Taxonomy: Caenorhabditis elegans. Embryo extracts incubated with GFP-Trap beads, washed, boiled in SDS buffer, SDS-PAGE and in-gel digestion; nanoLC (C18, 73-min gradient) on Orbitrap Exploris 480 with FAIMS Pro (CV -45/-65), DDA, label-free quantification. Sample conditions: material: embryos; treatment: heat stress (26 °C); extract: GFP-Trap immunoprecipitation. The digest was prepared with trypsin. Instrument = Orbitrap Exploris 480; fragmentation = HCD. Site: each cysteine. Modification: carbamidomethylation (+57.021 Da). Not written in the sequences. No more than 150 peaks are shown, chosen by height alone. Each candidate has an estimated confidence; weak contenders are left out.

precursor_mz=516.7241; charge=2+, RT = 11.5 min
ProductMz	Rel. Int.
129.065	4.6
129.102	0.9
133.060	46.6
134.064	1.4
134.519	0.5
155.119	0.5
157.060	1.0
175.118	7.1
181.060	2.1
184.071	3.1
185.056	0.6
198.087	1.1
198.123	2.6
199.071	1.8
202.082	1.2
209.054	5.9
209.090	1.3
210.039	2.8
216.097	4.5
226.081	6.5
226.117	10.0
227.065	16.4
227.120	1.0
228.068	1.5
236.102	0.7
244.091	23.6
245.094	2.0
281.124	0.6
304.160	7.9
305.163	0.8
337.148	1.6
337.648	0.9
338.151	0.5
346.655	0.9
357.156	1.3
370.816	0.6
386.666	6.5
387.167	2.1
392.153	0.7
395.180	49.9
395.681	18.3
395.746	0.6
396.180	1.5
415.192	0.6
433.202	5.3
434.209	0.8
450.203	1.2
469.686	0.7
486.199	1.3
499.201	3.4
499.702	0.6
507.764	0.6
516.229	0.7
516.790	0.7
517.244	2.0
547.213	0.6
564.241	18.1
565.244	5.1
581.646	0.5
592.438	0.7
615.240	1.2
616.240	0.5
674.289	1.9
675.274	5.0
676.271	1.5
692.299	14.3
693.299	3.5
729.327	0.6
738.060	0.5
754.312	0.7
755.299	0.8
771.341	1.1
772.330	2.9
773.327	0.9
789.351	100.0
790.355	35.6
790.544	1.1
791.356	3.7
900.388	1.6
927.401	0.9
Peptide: DQPQMEER - almost certain, 99%
PTMs: none | Elemental formula: C40H65N13O17S | Mass error: -0.5 ppm | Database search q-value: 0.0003 | Protein: Vitellogenin-6 (vit-6, P18948) | Order not shown by the fragments: D1-Q2
Ions assigned:
175.118: y1
198.123: internal-QP-CO
216.097: a2
226.081: b2-H2O
226.117: internal-QP
227.065: b2-NH3
227.120: internal-QP M+1
228.068: b2-NH3 M+1
244.091: b2
245.094: b2 M+1
304.160: y2
305.163: y2 M+1
346.655: y5++
357.156: internal-PQM
386.666: y6-NH3++
387.167: y6-NH3++ M+1
395.180: y6++
395.681: y6++ M+1
396.180: y6++ M+2
415.192: y3-H2O
433.202: y3
434.209: y3 M+1
450.203: y7-H2O++
486.199: internal-PQME
547.213: y4-NH3
564.241: y4
565.244: y4 M+1
615.240: internal-PQMEE
616.240: internal-PQMEE M+1
674.289: y5-H2O
675.274: y5-NH3
692.299: y5
693.299: y5 M+1
771.341: y6-H2O
772.330: y6-NH3
773.327: y6-NH3 M+1
789.351: y6
790.355: y6 M+1
791.356: y6 M+2
900.388: y7-NH3